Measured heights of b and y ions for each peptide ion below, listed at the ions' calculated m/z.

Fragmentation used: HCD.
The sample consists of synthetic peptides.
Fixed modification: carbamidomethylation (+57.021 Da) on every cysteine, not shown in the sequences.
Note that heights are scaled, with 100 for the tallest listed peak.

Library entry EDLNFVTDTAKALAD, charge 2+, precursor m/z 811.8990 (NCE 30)
- [134.045:13] <y1>
- [205.082:44] <y2>
- [245.077:65] <b2>
- [318.166:6] <y3>
- [358.161:26] <b3>
- [472.204:32] <b4>
- [517.298:28] <y5>
- [619.272:50] <b5>
- [653.320:7] <b12++>
- [689.383:27] <y7>
- [718.341:16] <b6>
- [804.410:23] <y8>
- [819.388:2] <b7>
- [905.457:100] <y9>
- [1004.526:52] <y10>
- [1106.500:4] <b10>
- [1151.594:24] <y11>
- [1265.637:14] <y12>
- [1305.632:19] <b12>
- [1418.716:8] <b13>

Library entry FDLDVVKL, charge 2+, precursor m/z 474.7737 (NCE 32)
- [132.102:11] <y1>
- [260.197:100] <y2>
- [263.103:76] <b2>
- [359.265:37] <y3>
- [376.187:8] <b3>
- [458.334:18] <y4>
- [491.214:20] <b4>
- [573.361:40] <y5>
- [590.282:7] <b5>
- [686.445:46] <y6>
- [801.472:46] <y7>

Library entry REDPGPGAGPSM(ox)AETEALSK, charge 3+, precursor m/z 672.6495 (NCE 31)
- [147.113:11] <y1>
- [234.145:32] <y2>
- [286.151:6] <b2>
- [326.656:7] <b6++>
- [347.229:11] <y3>
- [355.167:34] <b7++>
- [390.685:19] <b8++>
- [401.178:77] <b3>
- [418.266:17] <y4>
- [419.196:15] <b9++>
- [467.723:2] <b10++>
- [498.231:8] <b4>
- [511.239:5] <b11++>
- [547.309:9] <y5>
- [555.252:60] <b5>
- [584.756:6] <b12++>
- [590.282:70] <y11++>
- [618.792:38] <y12++>
- [620.275:6] <b13++>
- [648.356:31] <y6>
- [654.311:7] <y13++>
- [709.326:56] <b7>
- [731.348:10] <y15++>
- [759.859:2] <y16++>
- [777.399:35] <y7>
- [780.363:75] <b8>
- [808.385:8] <y17++>
- [835.360:2] <b17++>
- [837.385:100] <b9>
- [848.436:52] <y8>
- [995.471:21] <y9>
- [1021.470:8] <b11>
- [1082.503:20] <y10>
- [1179.556:17] <y11>
- [1236.578:13] <y12>
- [1364.636:1] <y14>

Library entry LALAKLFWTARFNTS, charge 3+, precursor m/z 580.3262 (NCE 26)
- [106.050:12] <y1>
- [185.128:43] <b2>
- [207.098:6] <y2>
- [298.213:5] <b3>
- [369.250:3] <b4>
- [379.252:2] <b7++>
- [398.701:2] <y7++>
- [491.741:2] <y8++>
- [497.345:2] <b5>
- [522.816:2] <b9++>
- [610.429:2] <b6>
- [624.310:4] <y5>
- [636.385:4] <b11++>
- [685.864:8] <y11++>
- [695.347:16] <y6>
- [709.919:2] <b12++>
- [721.383:21] <y12++>
- [757.497:7] <b7>
- [766.940:20] <b13++>
- [777.925:100] <y13++>
- [796.395:21] <y7>
- [813.444:48] <y14++>
- [817.464:14] <b14++>
- [943.576:3] <b8>
- [982.474:8] <y8>
- [1129.542:5] <y9>
- [1242.627:3] <y10>

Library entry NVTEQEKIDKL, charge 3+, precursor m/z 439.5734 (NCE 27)
- [132.102:12] <y1>
- [214.119:13] <b2>
- [260.197:6] <y2>
- [308.705:4] <y5++>
- [373.226:5] <y6++>
- [375.224:4] <y3>
- [437.256:9] <y7++>
- [488.308:4] <y4>
- [501.777:18] <y8++>
- [552.301:100] <y9++>
- [601.835:9] <y10++>
- [616.403:3] <y5>
- [745.445:4] <y6>
- [873.504:10] <y7>

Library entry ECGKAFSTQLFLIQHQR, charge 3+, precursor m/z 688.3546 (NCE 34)
- [175.119:31] <y1>
- [220.622:9] <y3++>
- [290.081:11] <b2>
- [303.178:27] <y2>
- [341.193:11] <y5++>
- [397.735:7] <y6++>
- [440.236:44] <y3>
- [471.269:9] <y7++>
- [475.197:4] <b4>
- [505.224:13] <b9++>
- [527.811:4] <y8++>
- [546.234:7] <b5>
- [561.766:7] <b10++>
- [568.295:76] <y4>
- [591.841:2] <y9++>
- [681.379:100] <y5>
- [685.881:2] <y11++>
- [693.302:9] <b6>
- [748.384:4] <b13++>
- [780.334:4] <b7>
- [794.463:82] <y6>
- [794.933:4] <y13++>
- [887.492:7] <y15++>
- [941.532:91] <y7>
- [1009.441:16] <b9>
- [1054.616:35] <y8>
- [1122.525:5] <b10>
- [1182.674:5] <y9>
- [1283.722:4] <y10>
- [1370.754:4] <y11>

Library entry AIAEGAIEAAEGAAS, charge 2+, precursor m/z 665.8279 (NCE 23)
- [106.050:22] <y1>
- [177.087:100] <y2>
- [185.128:82] <b2>
- [256.166:47] <b3>
- [305.146:22] <y4>
- [385.208:36] <b4>
- [434.188:24] <y5>
- [442.230:20] <b5>
- [505.225:20] <y6>
- [513.267:67] <b6>
- [576.262:20] <y7>
- [626.351:53] <b7>
- [705.305:40] <y8>
- [755.393:36] <b8>
- [818.389:20] <y9>
- [826.430:38] <b9>
- [897.468:33] <b10>
- [946.448:7] <y11>
- [1026.510:27] <b11>
- [1083.532:84] <b12>
- [1146.527:13] <y13>
- [1154.569:53] <b13>

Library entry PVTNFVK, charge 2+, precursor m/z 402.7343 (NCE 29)
- [147.113:37] <y1>
- [197.128:27] <b2>
- [246.181:19] <y2>
- [298.176:8] <b3>
- [393.250:12] <y3>
- [412.219:24] <b4>
- [507.293:11] <y4>
- [559.287:17] <b5>
- [608.340:100] <y5>
- [707.409:66] <y6>

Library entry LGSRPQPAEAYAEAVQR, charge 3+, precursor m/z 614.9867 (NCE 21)
- [171.113:2] <b2>
- [175.119:10] <y1>
- [301.666:1] <y5++>
- [303.178:13] <y2>
- [320.182:5] <b6++>
- [337.185:7] <y6++>
- [368.709:10] <b7++>
- [402.246:25] <y3>
- [404.227:38] <b8++>
- [414.246:3] <b4>
- [418.717:23] <y7++>
- [454.235:8] <y8++>
- [468.749:62] <b9++>
- [473.283:40] <y4>
- [504.267:100] <b10++>
- [518.757:5] <y9++>
- [585.799:59] <b11++>
- [602.326:76] <y5>
- [602.801:15] <y11++>
- [621.317:50] <b12++>
- [639.357:26] <b6>
- [673.363:90] <y6>
- [685.839:25] <b13++>
- [715.357:1] <y13++>
- [721.357:18] <b14++>
- [770.891:5] <b15++>
- [807.447:10] <b8>
- [834.921:5] <b16++>
- [836.426:47] <y7>
- [836.924:3] <y15++>
- [865.434:5] <y16++>
- [907.463:24] <y8>
- [936.490:15] <b9>
- [1007.527:28] <b10>
- [1036.506:17] <y9>
- [1107.543:1] <y10>
- [1170.590:6] <b11>
- [1241.627:2] <b12>

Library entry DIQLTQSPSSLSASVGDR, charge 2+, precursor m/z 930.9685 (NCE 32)
- [175.119:17] <y1>
- [229.118:26] <b2>
- [290.146:1] <y2>
- [347.167:16] <y3>
- [357.177:69] <b3>
- [446.236:7] <y4>
- [470.261:20] <b4>
- [533.268:12] <y5>
- [538.273:3] <y11++>
- [571.309:12] <b5>
- [581.789:1] <y12++>
- [604.305:8] <y6>
- [691.337:20] <y7>
- [699.367:2] <b6>
- [786.399:7] <b7>
- [804.421:6] <y8>
- [891.453:7] <y9>
- [978.485:6] <y10>
- [1057.516:5] <b10>
- [1075.538:100] <y11>
- [1162.570:68] <y12>
- [1290.628:32] <y13>
- [1391.676:44] <y14>
- [1504.760:14] <y15>

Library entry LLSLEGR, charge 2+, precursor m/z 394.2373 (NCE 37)
- [175.119:18] <y1>
- [227.175:9] <b2>
- [232.140:43] <y2>
- [314.207:1] <b3>
- [361.183:13] <y3>
- [474.267:11] <y4>
- [561.299:100] <y5>
- [674.383:21] <y6>

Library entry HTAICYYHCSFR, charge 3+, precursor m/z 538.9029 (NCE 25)
- [239.114:29] <b2>
- [353.658:25] <y5++>
- [409.219:8] <y3>
- [435.190:8] <y6++>
- [516.721:4] <y7++>
- [523.729:8] <b8++>
- [569.250:42] <y4>
- [583.266:12] <b5>
- [596.737:25] <y8++>
- [653.279:25] <y9++>
- [688.797:83] <y10++>
- [706.309:38] <y5>
- [739.321:100] <y11++>
- [746.329:17] <b6>
- [869.372:12] <y6>
- [909.392:12] <b7>
- [1032.436:8] <y7>
- [1192.466:8] <y8>

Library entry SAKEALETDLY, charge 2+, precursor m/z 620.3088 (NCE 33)
- [159.076:10] <b2>
- [182.081:100] <y1>
- [287.171:6] <b3>
- [295.165:28] <y2>
- [365.193:10] <b7++>
- [410.192:2] <y3>
- [415.716:4] <b8++>
- [416.214:18] <b4>
- [473.230:9] <b9++>
- [487.251:30] <b5>
- [600.335:43] <b6>
- [729.378:34] <b7>
- [830.425:7] <b8>
- [945.452:95] <b9>
- [1058.536:10] <b10>
- [1081.541:2] <y9>

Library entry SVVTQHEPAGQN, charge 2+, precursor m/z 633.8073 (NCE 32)
- [133.061:41] <y1>
- [187.108:100] <b2>
- [261.119:7] <y2>
- [286.176:19] <b3>
- [318.141:8] <y3>
- [387.224:8] <b4>
- [475.241:5] <b9++>
- [486.231:49] <y5>
- [503.751:4] <b10++>
- [515.282:3] <b5>
- [615.273:7] <y6>
- [652.341:19] <b6>
- [752.332:13] <y7>
- [781.384:73] <b7>
- [878.437:11] <b8>
- [880.391:4] <y8>
- [949.474:38] <b9>
- [981.438:30] <y9>
- [1006.495:26] <b10>
- [1080.507:19] <y10>
- [1134.554:12] <b11>